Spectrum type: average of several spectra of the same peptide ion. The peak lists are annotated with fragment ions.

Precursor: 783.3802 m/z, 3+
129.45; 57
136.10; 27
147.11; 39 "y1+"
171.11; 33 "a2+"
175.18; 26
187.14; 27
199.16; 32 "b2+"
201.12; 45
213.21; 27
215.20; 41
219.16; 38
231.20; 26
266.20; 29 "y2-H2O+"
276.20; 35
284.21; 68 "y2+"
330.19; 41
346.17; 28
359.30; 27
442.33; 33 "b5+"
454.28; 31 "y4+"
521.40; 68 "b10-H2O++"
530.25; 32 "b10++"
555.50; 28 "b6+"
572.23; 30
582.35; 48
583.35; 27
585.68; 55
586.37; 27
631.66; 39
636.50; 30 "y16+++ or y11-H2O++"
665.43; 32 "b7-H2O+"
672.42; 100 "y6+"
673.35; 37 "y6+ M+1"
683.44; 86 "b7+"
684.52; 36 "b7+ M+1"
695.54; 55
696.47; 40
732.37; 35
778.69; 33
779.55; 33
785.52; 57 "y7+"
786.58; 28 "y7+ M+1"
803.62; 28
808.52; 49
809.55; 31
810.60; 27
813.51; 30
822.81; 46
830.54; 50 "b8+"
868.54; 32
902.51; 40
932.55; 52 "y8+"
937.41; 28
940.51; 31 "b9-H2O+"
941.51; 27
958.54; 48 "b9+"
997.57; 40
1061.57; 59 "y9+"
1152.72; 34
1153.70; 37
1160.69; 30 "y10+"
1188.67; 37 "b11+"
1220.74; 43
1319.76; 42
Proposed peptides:
1) TPGGELQFQTEVEM(ox)ISMAVHK, 0.98
Molecular formula: C101H162N26O34S2
Monoisotopic mass: 2347.1188 Da
Intensity explained: 44%
Cleavages seen: 15 of 20
Order taken from the database: T1-P2, G3-E5, S16-M17, A18-V19

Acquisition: The sample is from Zea mays. MS2 fragmentation method: HCD. Fragment masses are of low resolution, good to about 0.5 m/z.